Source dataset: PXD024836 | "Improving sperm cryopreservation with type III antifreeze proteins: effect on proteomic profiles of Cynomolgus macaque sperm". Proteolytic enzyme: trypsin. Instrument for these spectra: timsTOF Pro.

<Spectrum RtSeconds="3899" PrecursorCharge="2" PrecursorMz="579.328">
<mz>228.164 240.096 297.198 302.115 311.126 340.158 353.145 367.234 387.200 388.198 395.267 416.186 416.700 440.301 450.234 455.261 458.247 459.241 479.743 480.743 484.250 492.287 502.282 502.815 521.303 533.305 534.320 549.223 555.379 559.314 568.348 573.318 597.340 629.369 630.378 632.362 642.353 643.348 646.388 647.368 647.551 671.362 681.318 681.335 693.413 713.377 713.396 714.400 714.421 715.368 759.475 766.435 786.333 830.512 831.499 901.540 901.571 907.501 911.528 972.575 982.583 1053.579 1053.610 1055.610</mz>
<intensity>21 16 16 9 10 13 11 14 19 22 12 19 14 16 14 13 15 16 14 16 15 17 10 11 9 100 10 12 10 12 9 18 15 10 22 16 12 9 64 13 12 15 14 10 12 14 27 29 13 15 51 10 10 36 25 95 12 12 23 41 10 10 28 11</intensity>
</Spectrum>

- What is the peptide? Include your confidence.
    NAAAALLC(cam)LLK (confidence 0.90)

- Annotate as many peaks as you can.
  533.305 y4 | 646.388 y5 | 759.475 y6 | 830.512 y7 | 901.540 y8 | 972.575 y9 | 629.369 y5-NH3 | 240.096 b3-NH3 | 311.126 b4-NH3 | 387.200 LLC(cam) internal

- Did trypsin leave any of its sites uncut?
  Missed sites: 0.

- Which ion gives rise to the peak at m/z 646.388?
  The annotation at m/z 646.388 is y5, which stands for the last 5 residues (LCLLK), charge 1+.

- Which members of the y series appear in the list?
  y4, y5, y6, y7, y8 and y9.